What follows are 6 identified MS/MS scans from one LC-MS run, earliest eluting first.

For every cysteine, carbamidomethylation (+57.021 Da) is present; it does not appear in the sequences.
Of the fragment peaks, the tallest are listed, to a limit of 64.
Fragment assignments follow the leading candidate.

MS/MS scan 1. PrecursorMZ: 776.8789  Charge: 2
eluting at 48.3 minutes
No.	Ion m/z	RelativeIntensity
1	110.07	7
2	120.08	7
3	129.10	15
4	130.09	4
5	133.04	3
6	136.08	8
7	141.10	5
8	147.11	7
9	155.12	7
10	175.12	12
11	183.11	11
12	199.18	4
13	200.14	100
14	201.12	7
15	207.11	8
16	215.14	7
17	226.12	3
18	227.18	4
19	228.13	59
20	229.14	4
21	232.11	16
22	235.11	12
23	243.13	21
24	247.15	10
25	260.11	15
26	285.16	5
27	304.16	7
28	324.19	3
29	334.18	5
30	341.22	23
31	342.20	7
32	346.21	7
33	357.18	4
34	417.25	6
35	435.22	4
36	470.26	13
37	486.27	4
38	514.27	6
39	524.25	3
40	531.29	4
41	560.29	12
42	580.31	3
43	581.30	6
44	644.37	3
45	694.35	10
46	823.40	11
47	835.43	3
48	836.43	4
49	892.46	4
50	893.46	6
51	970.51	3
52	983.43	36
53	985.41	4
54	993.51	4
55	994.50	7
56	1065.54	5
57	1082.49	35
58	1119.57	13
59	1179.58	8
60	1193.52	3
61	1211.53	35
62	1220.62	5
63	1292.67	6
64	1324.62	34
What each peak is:
* 133.04 = Imm-C(cam)
* 136.08 = Imm-Y
* 175.12 = y1
* 199.18 = IL-28 internal
* 200.14 = a2
* 215.14 = LE-28 internal
* 227.18 = IL internal
* 228.13 = b2
* 232.11 = VC-28 internal
* 243.13 = LE internal
* 260.11 = VC internal
* 304.16 = y2
* 324.19 = b3-17
* 341.22 = b3
* 342.20 = LEV internal
* 470.26 = b4
* 580.31 = y4
* 694.35 = y5
* 823.40 = y6
* 983.43 = y7
* 1082.49 = y8
* 1193.52 = y9-18
* 1211.53 = y9
* 1324.62 = y10
Suggested sequence: NILEVCENYIER with an M+1 precursor
Probability: 99%

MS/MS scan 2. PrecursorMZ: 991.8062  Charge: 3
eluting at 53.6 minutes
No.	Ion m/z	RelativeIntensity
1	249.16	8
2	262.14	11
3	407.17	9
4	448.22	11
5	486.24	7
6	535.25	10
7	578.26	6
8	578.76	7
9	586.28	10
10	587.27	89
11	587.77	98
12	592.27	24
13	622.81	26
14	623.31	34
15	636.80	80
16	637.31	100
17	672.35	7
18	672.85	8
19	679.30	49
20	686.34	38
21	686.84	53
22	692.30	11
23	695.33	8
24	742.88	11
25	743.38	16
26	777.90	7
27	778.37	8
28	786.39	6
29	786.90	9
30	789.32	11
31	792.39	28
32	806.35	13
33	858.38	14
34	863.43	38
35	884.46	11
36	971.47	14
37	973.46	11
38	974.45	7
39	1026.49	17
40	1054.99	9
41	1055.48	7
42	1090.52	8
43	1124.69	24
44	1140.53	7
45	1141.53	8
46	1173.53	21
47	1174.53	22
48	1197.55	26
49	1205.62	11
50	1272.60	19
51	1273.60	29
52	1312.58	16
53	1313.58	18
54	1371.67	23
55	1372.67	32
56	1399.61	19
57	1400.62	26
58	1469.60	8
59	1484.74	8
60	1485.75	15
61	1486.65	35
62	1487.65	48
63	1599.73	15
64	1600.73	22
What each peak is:
* 249.16 = a2
* 262.14 = y2
* 448.22 = y3
* 486.24 = b8^2
* 535.25 = y4
* 578.26 = b10-18^2
* 578.76 = b10-18^2 13C
* 587.27 = b10^2
* 587.77 = b10^2 13C
* 592.27 = y5
* 636.80 = b11^2
* 637.31 = b11^2 13C
* 679.30 = y6
* 686.34 = b12^2
* 686.84 = b12^2 13C
* 695.33 = b6
* 742.88 = b13^2
* 743.38 = b13^2 13C
* 792.39 = y7
* 858.38 = b7
* 863.43 = y8
* 971.47 = b8
* 1026.49 = y9
* 1140.53 = y10
* 1141.53 = y10 13C
* 1173.53 = b10
* 1174.53 = b10 13C
* 1197.55 = y11
* 1272.60 = b11
* 1273.60 = b11 13C
* 1312.58 = y12
* 1313.58 = y12 13C
* 1371.67 = b12
* 1372.67 = b12 13C
* 1399.61 = y13
* 1400.62 = y13 13C
* 1486.65 = y14
* 1487.65 = y14 13C
* 1599.73 = y15
* 1600.73 = y15 13C
Suggested sequence: LYGHSHYISDVVLSSDGNYALSGSWDK with an M+3 precursor
Probability: 99%

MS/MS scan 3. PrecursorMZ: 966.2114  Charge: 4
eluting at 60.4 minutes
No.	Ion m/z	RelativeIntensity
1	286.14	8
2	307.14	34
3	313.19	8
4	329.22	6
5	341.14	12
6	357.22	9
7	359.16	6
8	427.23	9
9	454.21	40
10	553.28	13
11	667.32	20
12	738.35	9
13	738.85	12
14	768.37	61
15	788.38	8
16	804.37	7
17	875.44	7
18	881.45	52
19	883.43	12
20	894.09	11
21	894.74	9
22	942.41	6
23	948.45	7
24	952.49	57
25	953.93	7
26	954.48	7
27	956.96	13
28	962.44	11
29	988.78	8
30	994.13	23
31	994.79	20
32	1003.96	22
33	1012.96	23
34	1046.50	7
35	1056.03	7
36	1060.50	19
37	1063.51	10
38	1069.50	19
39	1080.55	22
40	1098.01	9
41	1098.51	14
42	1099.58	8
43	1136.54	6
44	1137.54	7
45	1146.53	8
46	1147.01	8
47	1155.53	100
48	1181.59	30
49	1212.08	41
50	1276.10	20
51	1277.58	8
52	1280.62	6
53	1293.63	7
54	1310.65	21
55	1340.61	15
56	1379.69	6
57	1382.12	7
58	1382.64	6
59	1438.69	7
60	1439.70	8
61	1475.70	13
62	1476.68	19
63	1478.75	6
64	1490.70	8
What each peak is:
* 286.14 = IGD internal
* 307.14 = y2
* 313.19 = b3
* 341.14 = QET-18 internal
* 359.16 = QET internal
* 427.23 = b4
* 454.21 = y3
* 553.28 = y4
* 667.32 = y5
* 768.37 = y6
* 804.37 = b14^2
* 875.44 = b8
* 881.45 = y7
* 894.09 = b25^3
* 952.49 = y8
* 953.93 = b18-17^2
* 962.44 = b18^2
* 994.13 = b28^3
* 1003.96 = b19-18^2
* 1012.96 = b19^2
* 1060.50 = b20-18^2
* 1063.51 = y9-17
* 1069.50 = b20^2
* 1080.55 = y9
* 1098.01 = b21^2
* 1098.51 = b21^2 13C
* 1136.54 = b32^3
* 1146.53 = b22-18^2
* 1147.01 = b22-17^2
* 1155.53 = b22^2
* 1181.59 = y10
* 1212.08 = b23^2
* 1276.10 = b24^2
* 1293.63 = y11-17
* 1310.65 = y11
* 1340.61 = b25^2
* 1382.12 = b26-18^2
* 1382.64 = b26-17^2
* 1438.69 = y12
* 1439.70 = y12 13C
* 1490.70 = b28^2
Suggested sequence: VNVNPHDVTYMEAHGTGTTIGDIQETQAITNVFCK with an M+1 precursor
Probability: 99%

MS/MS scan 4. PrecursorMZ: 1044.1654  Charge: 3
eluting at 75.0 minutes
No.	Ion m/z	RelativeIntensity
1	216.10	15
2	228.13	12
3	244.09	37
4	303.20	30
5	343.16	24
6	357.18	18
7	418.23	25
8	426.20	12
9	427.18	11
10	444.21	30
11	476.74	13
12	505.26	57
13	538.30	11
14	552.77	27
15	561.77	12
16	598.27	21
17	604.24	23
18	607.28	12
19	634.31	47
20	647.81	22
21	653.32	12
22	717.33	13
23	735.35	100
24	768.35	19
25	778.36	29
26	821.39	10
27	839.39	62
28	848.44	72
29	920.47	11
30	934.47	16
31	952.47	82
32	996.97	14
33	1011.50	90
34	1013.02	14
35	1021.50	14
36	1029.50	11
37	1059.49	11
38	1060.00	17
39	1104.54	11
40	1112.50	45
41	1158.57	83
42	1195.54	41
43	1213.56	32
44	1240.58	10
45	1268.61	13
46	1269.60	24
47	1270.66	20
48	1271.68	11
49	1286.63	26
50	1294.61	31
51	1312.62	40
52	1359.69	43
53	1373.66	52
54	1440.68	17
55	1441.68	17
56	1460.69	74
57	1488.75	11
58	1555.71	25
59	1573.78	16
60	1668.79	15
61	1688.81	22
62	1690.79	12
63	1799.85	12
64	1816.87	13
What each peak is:
* 216.10 = SQ internal
* 228.13 = VQ internal
* 244.09 = QD internal
* 303.20 = y3
* 343.16 = VQD internal
* 357.18 = QDL internal
* 418.23 = y4
* 444.21 = TVQD internal
* 476.74 = b9^2
* 505.26 = y5
* 538.30 = b5
* 598.27 = b11-18^2
* 607.28 = b11^2
* 634.31 = y6
* 647.81 = b12-18^2
* 653.32 = b6
* 735.35 = y7
* 768.35 = b7
* 778.36 = b14^2
* 821.39 = b8-18
* 839.39 = b8
* 848.44 = y8
* 934.47 = b9-18
* 952.47 = b9
* 1011.50 = y9
* 1059.49 = b19^2
* 1060.00 = b19^2 13C
* 1112.50 = b10
* 1158.57 = y10
* 1195.54 = b11-18
* 1213.56 = b11
* 1268.61 = y11-18
* 1269.60 = y11-17
* 1286.63 = y11
* 1294.61 = b12-18
* 1312.62 = b12
* 1373.66 = y12
* 1440.68 = b13
* 1441.68 = b13 13C
* 1460.69 = y13
* 1555.71 = b14
* 1573.78 = y14
* 1668.79 = b15
* 1688.81 = y15
* 1799.85 = y16-17
* 1816.87 = y16
Suggested sequence: SVTLHDDALCTVQDLSSQFYLTESDVGK with an M+2 precursor
Probability: 99%

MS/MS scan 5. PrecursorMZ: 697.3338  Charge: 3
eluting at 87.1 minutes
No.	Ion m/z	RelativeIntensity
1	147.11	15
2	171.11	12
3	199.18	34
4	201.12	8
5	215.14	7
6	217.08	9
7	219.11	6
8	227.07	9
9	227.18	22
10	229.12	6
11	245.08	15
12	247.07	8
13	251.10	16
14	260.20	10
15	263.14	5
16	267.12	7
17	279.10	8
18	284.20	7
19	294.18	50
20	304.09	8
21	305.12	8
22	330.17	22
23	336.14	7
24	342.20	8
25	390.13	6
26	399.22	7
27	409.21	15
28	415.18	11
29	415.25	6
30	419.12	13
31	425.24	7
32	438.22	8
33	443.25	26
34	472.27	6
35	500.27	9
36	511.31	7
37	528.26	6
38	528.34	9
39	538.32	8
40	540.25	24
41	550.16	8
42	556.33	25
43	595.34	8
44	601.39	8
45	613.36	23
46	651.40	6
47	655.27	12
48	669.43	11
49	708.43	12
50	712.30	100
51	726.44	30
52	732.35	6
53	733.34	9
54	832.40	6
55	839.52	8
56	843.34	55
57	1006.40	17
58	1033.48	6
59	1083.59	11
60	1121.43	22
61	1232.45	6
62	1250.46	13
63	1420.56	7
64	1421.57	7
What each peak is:
* 147.11 = y1
* 171.11 = LG internal
* 199.18 = a2
* 201.12 = DL-28 internal
* 215.14 = LT internal
* 217.08 = TD internal
* 227.07 = ED-18 internal
* 227.18 = b2
* 229.12 = DL internal
* 245.08 = ED internal
* 247.07 = DM internal
* 251.10 = DY-28 internal
* 279.10 = DY internal
* 284.20 = LLG internal
* 294.18 = y2
* 304.09 = MGD internal
* 330.17 = LTD internal
* 342.20 = DLL internal
* 399.22 = DLLG internal
* 409.21 = y3
* 415.18 = GIED internal
* 415.25 = a4
* 419.12 = GDMD internal
* 425.24 = b4-18
* 443.25 = b4
* 538.32 = b5-18
* 540.25 = y4
* 556.33 = b5
* 651.40 = b6-18
* 655.27 = y5
* 669.43 = b6
* 708.43 = b7-18
* 712.30 = y6
* 726.44 = b7
* 839.52 = b8
* 843.34 = y7
* 1006.40 = y8
* 1083.59 = b10
* 1121.43 = y9
* 1232.45 = y10-18
* 1250.46 = y10
* 1420.56 = y12
Suggested sequence: ILTDLLGIEDYMGDMDFK with an M+1 precursor
Probability: 99%

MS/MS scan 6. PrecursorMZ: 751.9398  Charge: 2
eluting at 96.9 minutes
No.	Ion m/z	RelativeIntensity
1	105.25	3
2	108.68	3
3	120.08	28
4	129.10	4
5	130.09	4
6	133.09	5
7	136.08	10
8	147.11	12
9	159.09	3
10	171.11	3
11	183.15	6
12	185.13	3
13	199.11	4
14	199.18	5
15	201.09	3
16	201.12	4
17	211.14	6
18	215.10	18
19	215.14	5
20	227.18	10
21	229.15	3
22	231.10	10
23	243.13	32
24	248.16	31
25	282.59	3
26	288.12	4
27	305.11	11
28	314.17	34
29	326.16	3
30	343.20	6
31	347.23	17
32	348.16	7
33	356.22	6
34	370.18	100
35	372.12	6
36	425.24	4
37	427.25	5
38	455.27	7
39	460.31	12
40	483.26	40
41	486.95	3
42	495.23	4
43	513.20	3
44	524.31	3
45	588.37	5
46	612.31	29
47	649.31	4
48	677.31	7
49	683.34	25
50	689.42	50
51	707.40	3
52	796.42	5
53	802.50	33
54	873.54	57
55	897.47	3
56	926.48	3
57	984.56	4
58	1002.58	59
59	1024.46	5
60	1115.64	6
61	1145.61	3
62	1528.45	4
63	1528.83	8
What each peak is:
* 129.10 = y1-18
* 130.09 = y1-17
* 147.11 = y1
* 248.16 = y2
* 314.17 = LEA internal
* 343.20 = ITQ internal
* 347.23 = y3
* 356.22 = LLE internal
* 427.25 = LLEA internal
* 460.31 = y4
* 588.37 = y5
* 689.42 = y6
* 802.50 = y7
* 873.54 = y8
* 1002.58 = y9
Suggested sequence: CILLEAITQLVTK with an M+1 precursor
Probability: 99%

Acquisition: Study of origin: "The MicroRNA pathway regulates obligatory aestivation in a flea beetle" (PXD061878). In terms of species, the sample is from Psylliodes chrysocephalus. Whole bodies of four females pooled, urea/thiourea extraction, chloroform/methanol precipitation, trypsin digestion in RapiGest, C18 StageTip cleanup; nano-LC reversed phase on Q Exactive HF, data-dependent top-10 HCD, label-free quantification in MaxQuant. Digested with trypsin. The data were collected using HCD fragmentation.